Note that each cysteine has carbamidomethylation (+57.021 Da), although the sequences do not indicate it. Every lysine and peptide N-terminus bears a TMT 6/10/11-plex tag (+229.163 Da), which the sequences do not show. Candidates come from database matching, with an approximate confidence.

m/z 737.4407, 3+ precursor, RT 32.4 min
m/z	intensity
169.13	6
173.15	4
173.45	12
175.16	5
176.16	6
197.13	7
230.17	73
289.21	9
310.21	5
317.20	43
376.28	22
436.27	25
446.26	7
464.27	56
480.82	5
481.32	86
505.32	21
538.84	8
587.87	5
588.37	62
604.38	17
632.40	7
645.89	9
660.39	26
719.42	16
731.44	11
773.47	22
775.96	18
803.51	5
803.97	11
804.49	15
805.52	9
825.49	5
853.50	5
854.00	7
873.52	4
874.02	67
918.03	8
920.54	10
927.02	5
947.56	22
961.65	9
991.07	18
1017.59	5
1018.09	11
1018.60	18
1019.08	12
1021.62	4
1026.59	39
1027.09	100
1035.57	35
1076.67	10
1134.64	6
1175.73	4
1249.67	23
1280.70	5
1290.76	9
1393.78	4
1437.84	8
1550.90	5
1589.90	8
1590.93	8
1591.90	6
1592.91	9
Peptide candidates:
1. SFPVLFDVDKVEK (99%)
PTMs: only the fixed ones | Precursor error: +1.6 ppm | Share of listed intensity explained: 71% | Observed mass: 2209.300 Da | Order not shown by the fragments: none
Labelled peaks:
- 376.28: y1
- 505.32: y2
- 604.38: y3
- 961.65: y4
- 481.32: y4++
- 1076.67: y5
- 538.84: y5++
- 588.37: y6++
- 1290.76: y7
- 645.89: y7++
- 1437.84: y8
- 719.42: y8++
- 775.96: y9++
- 825.49: y10++
- 874.02: y11++
- 947.56: y12++
- 317.20: b1
- 464.27: b2
- 660.39: b4
- 773.47: b5
- 920.54: b6
- 1035.57: b7
- 1134.64: b8
- 1249.67: b9
- 803.97: b10++
- 853.50: b11++
- 918.03: b12++
- 446.26: b2-H2O
- 1589.90: b10-NH3
- 289.21: a1
- 436.27: a2
- 731.44: p-H2O+++
- 169.13: internal-PV-CO
- 197.13: internal-PV
- 310.21: internal-PVL
- 230.17: cleaved tag
- 854.00: b11++ isotope

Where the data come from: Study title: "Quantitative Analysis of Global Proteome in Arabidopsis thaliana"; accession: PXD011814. The sample under study is from Arabidopsis thaliana. Sample conditions: material: seedling. Cleavage enzyme: trypsin. Data were collected with HCD fragmentation on Q Exactive.